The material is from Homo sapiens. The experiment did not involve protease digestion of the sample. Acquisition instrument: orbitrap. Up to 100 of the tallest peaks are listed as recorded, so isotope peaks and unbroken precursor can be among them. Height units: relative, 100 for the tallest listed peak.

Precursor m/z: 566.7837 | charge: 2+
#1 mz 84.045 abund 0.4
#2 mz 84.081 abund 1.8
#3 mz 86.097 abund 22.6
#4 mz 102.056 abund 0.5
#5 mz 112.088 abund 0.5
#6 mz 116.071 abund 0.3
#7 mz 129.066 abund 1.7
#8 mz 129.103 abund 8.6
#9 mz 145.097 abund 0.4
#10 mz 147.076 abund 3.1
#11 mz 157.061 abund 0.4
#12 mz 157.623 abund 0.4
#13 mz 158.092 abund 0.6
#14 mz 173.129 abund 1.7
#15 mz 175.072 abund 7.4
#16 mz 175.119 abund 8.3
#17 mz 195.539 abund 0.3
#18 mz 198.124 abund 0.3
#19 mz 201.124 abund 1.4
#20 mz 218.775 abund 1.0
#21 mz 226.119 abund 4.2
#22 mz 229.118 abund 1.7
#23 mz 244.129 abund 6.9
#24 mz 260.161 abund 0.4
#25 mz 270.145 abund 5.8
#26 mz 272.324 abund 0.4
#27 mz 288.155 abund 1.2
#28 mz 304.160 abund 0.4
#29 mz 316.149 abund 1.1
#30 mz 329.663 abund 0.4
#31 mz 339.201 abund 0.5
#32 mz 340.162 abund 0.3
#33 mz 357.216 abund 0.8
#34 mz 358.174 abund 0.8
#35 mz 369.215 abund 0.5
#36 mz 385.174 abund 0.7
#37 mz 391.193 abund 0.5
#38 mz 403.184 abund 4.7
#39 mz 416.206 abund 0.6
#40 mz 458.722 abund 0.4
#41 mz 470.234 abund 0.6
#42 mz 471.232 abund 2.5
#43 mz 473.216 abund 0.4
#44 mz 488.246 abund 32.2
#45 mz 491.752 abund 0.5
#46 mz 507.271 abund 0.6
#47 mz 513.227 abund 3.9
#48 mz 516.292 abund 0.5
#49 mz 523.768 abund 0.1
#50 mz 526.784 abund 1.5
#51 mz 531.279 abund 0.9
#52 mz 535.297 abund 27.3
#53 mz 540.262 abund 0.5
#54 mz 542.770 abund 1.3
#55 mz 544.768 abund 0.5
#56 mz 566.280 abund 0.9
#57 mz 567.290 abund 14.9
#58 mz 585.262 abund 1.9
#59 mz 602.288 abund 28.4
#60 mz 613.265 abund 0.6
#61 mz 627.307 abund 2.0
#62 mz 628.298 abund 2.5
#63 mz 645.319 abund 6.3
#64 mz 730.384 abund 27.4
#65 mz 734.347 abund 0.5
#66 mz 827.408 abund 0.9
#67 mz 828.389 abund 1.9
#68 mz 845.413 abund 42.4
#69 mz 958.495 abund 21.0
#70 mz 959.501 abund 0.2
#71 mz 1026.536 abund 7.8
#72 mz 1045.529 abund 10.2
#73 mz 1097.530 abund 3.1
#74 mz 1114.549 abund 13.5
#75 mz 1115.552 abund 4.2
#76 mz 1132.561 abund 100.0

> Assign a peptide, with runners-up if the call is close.
SSIDKNPSER - 0.99

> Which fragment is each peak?
y1+: 175.119
y2+: 304.160
y3+: 391.193
y4+: 488.246
y5+: 602.288
y6+: 730.384
y7+: 845.413
y8+: 958.495
y9+: 1045.529
b2+: 175.072
b3+: 288.155
b4+: 403.184
b5+: 531.279
b6+: 645.319
y1-NH3+: 158.092
y4-H2O+: 470.234
y5-NH3+: 585.262
y7-H2O+: 827.408
y7-NH3+: 828.389
b2-H2O+: 157.061
b3-H2O+: 270.145
b4-H2O+: 385.174
b6-H2O+: 627.307
b6-NH3+: 628.298
a2+: 147.076
a3+: 260.161
parent+: 1132.561
int(SI-CO): 173.129
int(SI): 201.124
int(ID): 229.118
int(DK): 244.129
int(SID): 316.149
int(IDK): 357.216
int(DKN): 358.174
E-H2O immonium: 84.045
K-NH3 immonium: 84.081
L/I immonium: 86.097
E immonium: 102.056
R-NH3 immonium: 112.088
y8+ 13C: 959.501